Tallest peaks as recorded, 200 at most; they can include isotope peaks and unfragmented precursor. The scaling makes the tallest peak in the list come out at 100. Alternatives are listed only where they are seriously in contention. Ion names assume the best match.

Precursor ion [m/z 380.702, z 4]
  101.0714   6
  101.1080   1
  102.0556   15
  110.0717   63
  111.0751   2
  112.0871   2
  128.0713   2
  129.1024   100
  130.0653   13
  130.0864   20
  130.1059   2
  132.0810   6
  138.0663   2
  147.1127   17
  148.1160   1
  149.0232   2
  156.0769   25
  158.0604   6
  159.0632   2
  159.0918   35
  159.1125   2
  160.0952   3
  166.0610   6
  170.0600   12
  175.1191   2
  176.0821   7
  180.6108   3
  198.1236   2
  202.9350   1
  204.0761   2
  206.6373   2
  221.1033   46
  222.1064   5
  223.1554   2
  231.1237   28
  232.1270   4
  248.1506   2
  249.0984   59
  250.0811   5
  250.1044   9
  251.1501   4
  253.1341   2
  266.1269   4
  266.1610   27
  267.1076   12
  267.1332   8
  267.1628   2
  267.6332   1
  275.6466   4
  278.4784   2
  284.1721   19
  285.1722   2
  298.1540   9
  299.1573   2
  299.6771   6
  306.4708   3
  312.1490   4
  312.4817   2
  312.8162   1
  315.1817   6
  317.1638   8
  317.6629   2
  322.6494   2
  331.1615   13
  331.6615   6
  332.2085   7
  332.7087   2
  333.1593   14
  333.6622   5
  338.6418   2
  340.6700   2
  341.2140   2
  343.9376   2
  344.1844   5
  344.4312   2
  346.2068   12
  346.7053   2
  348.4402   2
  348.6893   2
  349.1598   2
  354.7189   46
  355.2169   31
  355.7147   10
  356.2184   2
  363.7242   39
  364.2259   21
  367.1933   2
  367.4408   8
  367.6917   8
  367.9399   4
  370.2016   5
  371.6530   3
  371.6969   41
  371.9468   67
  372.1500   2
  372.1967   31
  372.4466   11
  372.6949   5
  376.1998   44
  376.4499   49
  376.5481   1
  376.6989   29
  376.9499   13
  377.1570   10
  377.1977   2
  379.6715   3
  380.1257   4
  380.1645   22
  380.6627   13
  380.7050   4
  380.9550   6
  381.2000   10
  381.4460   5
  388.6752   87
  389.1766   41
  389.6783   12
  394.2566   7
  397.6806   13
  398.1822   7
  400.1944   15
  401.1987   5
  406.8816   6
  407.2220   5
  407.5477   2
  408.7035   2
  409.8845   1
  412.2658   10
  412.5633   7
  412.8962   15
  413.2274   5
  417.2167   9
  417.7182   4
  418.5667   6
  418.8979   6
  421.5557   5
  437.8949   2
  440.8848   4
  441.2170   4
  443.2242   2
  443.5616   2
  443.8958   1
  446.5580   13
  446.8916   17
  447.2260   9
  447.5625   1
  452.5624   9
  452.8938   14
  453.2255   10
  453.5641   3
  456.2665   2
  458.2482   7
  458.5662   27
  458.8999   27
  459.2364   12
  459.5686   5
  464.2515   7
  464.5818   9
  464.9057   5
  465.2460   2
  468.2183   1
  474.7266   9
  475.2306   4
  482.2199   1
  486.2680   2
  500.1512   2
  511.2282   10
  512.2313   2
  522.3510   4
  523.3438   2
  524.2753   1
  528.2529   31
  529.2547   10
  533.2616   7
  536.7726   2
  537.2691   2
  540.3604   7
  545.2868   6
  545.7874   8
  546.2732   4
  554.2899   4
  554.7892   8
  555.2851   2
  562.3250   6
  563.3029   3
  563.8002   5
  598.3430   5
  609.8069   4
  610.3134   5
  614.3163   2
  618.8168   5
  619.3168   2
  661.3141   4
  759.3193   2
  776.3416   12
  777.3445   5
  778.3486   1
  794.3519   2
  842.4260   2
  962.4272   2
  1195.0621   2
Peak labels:
mz,ion
147.1127,y1
284.1721,y2
412.2658,y3
206.6373,y3²⁺
540.3604,y4
363.7242,y5²⁺
418.5667,y9³⁺
464.2515,y10³⁺
348.4402,y10⁴⁺
267.1076,b2
794.3519,b6
397.6806,b6²⁺
618.8168,b9²⁺
458.5662,b10³⁺
129.1024,y1-H2O
130.0864,y1-NH3
266.1610,y2-H2O
394.2566,y3-H2O
198.1236,y3-NH3²⁺
522.3510,y4-H2O
249.0984,b2-H2O
377.1570,b3-H2O
533.2616,b4-H2O
267.1332,b4-H2O²⁺
661.3141,b5-H2O
331.1615,b5-H2O²⁺
776.3416,b6-H2O
388.6752,b6-H2O²⁺
962.4272,b7-H2O
609.8069,b9-H2O²⁺
102.0556,a1
376.1998,prec-H2O⁴⁺
376.4499,prec-NH3⁴⁺
380.7050,prec⁴⁺
266.1269,internal HQ
315.1817,internal WK
400.1944,internal RQD
413.2274,internal QRQ
528.2529,internal QRQD
101.0714,immonium Q
101.1080,immonium K
110.0717,immonium H
112.0871,immonium R-NH3
159.0918,immonium W
111.0751,immonium H iso1
130.1059,y1-H2O iso1
148.1160,y1 iso1
160.0952,immonium W iso1
250.1044,b2-H2O iso1
267.1628,y2-H2O iso1
267.6332,b4-H2O²⁺ iso1
285.1722,y2 iso1
331.6615,b5-H2O²⁺ iso1
348.6893,y10⁴⁺ iso1
364.2259,y5²⁺ iso1
376.6989,prec-NH3⁴⁺ iso1
376.9499,prec-NH3⁴⁺ iso2
377.1977,prec-NH3⁴⁺ iso3
380.9550,prec⁴⁺ iso1
389.1766,b6-H2O²⁺ iso1
389.6783,b6-H2O²⁺ iso2
398.1822,b6²⁺ iso1
401.1987,internal RQD iso1
418.8979,y9³⁺ iso1
458.8999,b10³⁺ iso1
459.2364,b10³⁺ iso2
459.5686,b10³⁺ iso3
464.5818,y10³⁺ iso1
529.2547,internal QRQD iso1
610.3134,b9-H2O²⁺ iso1
619.3168,b9²⁺ iso1
777.3445,b6-H2O iso1
778.3486,b6-H2O iso2
Hits:
- EHQRQDWKKHK 99%
Modified residues: none
Calculated mass: 1518.7804 Da
Intensity explained: 54%
Bond coverage: 7 of 10
Protein: Egl nine homolog 1 (EGLN1, Q9GZT9)

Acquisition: Origin (species): Homo sapiens. Sample details: strain: HEK293T; medium: DMEM with 10% fetal calf serum and 2 mM glutamine; method: Q Exactive, HCD, label-free. Proteolysis: trypsin. How were the ions fragmented? By HCD.